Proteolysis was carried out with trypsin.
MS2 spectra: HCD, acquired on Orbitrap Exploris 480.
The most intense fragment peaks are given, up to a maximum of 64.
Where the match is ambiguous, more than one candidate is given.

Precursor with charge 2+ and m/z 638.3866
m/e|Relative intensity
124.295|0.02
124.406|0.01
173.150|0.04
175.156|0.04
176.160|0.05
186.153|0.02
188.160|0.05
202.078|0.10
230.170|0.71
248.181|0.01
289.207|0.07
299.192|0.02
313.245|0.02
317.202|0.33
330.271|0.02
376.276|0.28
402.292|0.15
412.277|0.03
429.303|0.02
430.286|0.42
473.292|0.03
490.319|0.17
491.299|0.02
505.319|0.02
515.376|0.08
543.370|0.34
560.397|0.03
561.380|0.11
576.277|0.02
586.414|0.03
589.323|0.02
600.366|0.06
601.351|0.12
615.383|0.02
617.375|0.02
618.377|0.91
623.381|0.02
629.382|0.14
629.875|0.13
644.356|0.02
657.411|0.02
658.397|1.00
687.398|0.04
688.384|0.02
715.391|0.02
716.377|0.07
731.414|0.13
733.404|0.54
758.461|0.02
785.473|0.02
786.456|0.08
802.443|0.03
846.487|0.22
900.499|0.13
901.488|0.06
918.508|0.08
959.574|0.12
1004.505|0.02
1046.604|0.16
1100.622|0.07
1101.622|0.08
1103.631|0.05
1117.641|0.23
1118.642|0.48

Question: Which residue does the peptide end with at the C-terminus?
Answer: That is lysine (K).

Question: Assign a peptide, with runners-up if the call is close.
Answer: [+229.1629]-SLLN[+0.9840]QNK[+229.1629]
Match confidence: almost certain, 99%

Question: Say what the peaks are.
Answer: 658.397 b4, 618.377 y3, 230.170 whole tag, 733.404 y4, 430.286 b2, 543.370 b3, 317.202 b1, 376.276 y1, 846.487 y5, 490.319 y2, 402.292 a2, 629.382 parent-18(2+), 629.875 parent-17(2+), 900.499 b6, 601.351 y3-17, 959.574 y6, 786.456 b5, 515.376 a3, 289.207 a1, 716.377 y4-17, 600.366 y3-18, 473.292 y2-17, 412.277 b2-18, 758.461 a5, 715.391 y4-18

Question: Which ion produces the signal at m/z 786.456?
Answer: m/z 786.456, ion b5, the first 5 residues (SLLNQ), charge 1+.

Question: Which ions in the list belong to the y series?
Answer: y1, y2, y3, y4, y5 and y6.

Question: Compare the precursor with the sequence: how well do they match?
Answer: We calculate m/z 638.3873, so the error is -1.1 ppm.